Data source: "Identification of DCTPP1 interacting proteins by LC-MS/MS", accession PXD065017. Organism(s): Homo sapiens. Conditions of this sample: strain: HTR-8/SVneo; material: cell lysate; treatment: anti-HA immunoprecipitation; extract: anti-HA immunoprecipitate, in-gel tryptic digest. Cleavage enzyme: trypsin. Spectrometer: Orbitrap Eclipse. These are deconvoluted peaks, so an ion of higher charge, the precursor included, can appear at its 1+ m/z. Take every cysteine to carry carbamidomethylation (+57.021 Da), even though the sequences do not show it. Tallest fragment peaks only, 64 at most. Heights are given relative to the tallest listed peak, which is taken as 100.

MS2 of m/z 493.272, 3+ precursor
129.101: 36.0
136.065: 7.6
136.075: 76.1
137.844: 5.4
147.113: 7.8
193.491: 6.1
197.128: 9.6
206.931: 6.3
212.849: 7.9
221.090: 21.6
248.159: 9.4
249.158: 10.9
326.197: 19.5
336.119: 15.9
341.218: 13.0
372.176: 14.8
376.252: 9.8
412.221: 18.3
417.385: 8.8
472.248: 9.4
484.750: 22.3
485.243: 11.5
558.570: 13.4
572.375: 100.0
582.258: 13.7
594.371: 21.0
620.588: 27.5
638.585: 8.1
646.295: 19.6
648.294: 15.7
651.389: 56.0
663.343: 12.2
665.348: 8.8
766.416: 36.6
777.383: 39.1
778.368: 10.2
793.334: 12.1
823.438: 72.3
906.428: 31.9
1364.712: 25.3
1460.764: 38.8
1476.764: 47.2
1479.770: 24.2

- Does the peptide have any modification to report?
  Negative.

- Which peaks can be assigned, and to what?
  {"y5+": 572.375, "Imm-Y": 136.075, "b6+": 777.383, "y1-H2O+": 129.101, "b7+": 906.428, "y11+": 1364.712, "b5+": 663.343, "a2+": 249.158, "y3+": 376.252, "y2+": 248.159, "y1+": 147.113}

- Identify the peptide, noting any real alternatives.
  {"LYRETNEPVKTK": "99%"}

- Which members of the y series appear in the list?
  y1, y2, y3, y5 and y11.